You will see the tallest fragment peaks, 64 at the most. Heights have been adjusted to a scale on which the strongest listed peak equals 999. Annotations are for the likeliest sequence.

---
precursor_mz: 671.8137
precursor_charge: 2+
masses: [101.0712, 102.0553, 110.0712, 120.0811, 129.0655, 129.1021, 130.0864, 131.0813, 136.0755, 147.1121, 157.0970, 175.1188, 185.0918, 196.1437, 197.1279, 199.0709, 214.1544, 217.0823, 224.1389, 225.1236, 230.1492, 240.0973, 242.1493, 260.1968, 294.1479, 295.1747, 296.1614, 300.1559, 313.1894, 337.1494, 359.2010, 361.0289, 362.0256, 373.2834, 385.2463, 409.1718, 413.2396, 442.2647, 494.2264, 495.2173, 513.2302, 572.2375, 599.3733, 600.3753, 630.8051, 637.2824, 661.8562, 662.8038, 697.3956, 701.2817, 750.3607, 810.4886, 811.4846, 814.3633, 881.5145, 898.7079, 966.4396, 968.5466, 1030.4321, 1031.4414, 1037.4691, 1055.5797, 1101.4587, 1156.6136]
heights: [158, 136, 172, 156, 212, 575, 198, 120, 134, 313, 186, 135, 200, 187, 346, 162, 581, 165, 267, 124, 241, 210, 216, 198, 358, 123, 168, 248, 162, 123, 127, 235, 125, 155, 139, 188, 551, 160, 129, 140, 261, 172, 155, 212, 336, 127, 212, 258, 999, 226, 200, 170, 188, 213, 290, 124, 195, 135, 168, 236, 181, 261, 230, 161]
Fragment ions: 147.1121 -> y1 | 294.1479 -> y2 | 409.1718 -> y3 | 572.2375 -> y4 | 701.2817 -> y5 | 814.3633 -> y6 | 1030.4321 -> y8 | 1101.4587 -> y9 | 242.1493 -> b2 | 313.1894 -> b3 | 129.1021 -> y1-H2O | 130.0864 -> y1-NH3 | 230.1492 -> y2-CH4SO | 637.2824 -> y5-CH4SO | 750.3607 -> y6-CH4SO | 966.4396 -> y8-CH4SO | 1037.4691 -> y9-CH4SO | 224.1389 -> b2-H2O | 225.1236 -> b2-NH3 | 295.1747 -> b3-H2O | 296.1614 -> b3-NH3 | 101.0712 -> a1 | 214.1544 -> a2 | 662.8038 -> precursor-H2O²⁺ | 102.0553 -> E immonium | 136.0755 -> Y immonium
Best hit: QLASELEYDM(+15.99)K
Probability: 99%
PTMs: oxidation on M10 | Chemical formula: C57H91N13O22S | Calculated monoisotopic mass: 1341.6122 Da | Precursor error: +0.5 ppm | Explained intensity: 42% | Protein's organism: Homo sapiens | Residues the ladder does not order: Q1-L2, S4-E5

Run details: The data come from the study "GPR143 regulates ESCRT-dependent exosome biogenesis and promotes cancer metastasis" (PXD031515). The biological source of the sample is Homo sapiens. The study asks how the atypical GPCR GPR143 controls ESCRT-dependent exosome biogenesis and exosome cargo in cancer cells. Proteins from either purified exosomes or GPR143-FLAG immunoprecipitates were separated by SDS gel, sliced and analysed by LC-MS/MS. The runs appear to compare GPR143-overexpressing samples (O) with vector controls (V), two samples each cut into nine gel slices. Instrument used: Q Exactive.